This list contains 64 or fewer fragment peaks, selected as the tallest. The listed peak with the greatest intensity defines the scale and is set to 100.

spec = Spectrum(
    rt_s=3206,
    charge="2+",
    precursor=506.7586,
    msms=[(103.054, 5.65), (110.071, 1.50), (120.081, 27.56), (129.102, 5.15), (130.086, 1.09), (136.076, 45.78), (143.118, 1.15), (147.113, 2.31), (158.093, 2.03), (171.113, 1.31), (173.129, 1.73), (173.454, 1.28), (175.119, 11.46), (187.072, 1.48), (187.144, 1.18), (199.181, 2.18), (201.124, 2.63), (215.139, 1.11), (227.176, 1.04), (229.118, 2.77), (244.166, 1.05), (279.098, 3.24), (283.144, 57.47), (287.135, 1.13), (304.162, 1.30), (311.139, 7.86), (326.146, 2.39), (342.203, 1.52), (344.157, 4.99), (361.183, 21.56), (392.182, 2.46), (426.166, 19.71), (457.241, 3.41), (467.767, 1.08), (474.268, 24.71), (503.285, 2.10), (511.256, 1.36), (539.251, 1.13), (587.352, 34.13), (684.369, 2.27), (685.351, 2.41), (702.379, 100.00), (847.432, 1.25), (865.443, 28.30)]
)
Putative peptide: FYDLLGER 0.99
Mods: none; Precursor mass error: +0.1 ppm; Organism: Sulfurospirillum multivorans; Precursor neutral mass: 1011.503 Da; Residues the ladder does not order: none
Peak assignments:
702.38 y6
283.14 a2
136.08 imm. Y
587.35 y5
865.44 y7
120.08 imm. F
474.27 y4
361.18 y3
426.17 b3
175.12 y1
311.14 b2
344.16 y3-NH3
457.24 y4-NH3
279.10 YD internal
229.12 DL internal
201.12 DL-CO internal
392.18 YDL internal
685.35 y6-NH3
684.37 y6-H2O
199.18 LL-CO internal
158.09 y1-NH3
342.20 DLL internal
187.07 GE internal
511.26 a4
171.11 LG internal
304.16 y2
847.43 y7-H2O
143.12 LG-CO internal
287.14 y2-NH3
539.25 b4
227.18 LL internal

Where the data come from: Organisms in this study: Sulfurospirillum multivorans and Sulfurospirillum cavolei NBRC 109482. Conditions of this sample: material: cells; extract: crude extract, short SDS gel cleanup. The enzyme used for digestion was trypsin. Instrument: Orbitrap Fusion; fragmentation: HCD.